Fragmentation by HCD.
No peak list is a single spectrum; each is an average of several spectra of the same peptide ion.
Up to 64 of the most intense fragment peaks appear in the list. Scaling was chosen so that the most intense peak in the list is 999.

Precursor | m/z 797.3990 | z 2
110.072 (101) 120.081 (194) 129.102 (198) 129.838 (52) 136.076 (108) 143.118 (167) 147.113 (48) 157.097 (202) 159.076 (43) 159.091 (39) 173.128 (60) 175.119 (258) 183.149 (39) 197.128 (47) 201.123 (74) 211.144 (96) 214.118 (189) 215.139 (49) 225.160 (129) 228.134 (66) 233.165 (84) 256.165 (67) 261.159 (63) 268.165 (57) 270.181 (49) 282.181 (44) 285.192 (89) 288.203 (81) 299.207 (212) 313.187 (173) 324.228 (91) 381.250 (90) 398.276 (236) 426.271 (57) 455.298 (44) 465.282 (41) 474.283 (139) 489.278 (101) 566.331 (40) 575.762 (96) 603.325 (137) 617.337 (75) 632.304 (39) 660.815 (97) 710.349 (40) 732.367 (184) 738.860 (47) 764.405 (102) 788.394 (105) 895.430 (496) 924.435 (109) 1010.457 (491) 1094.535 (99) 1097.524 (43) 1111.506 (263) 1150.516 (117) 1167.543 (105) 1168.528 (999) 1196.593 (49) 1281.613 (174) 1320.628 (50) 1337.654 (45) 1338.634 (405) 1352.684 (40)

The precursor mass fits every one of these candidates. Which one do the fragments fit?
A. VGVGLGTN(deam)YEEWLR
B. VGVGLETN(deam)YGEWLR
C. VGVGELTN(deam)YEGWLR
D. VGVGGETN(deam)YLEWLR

Candidate A: VGVGLGTN(deam)YEEWLR. Ion matches (b and y): 15 for A, 11 for B, 8 for C and 9 for D.

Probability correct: 0.99
Peaks accounted for:
y9: 1168.528
y6: 895.430
y7: 1010.457
y11: 1338.634
y8: 1111.506
y1: 175.119
a5: 398.276
b2: 157.097
a2: 129.102
internal GVG: 214.118
y5: 732.367
y10: 1281.613
b4: 313.187
y3: 474.283
y4: 603.325
y9-H2O: 1150.516
Y immonium: 136.076
precursor-H2O++: 788.394
y11-H2O++: 660.815
y9-H2O++: 575.762
a4: 285.192
y2: 288.203
b3: 256.165
internal GLG: 228.134
b5: 426.271
y11-H2O: 1320.628
internal VGL: 270.181
y13-H2O++: 738.860
internal GT: 159.076
b6-H2O: 465.282
b7-H2O: 566.331
y12-H2O++: 710.349
y10-H2O++: 632.304
W immonium: 159.091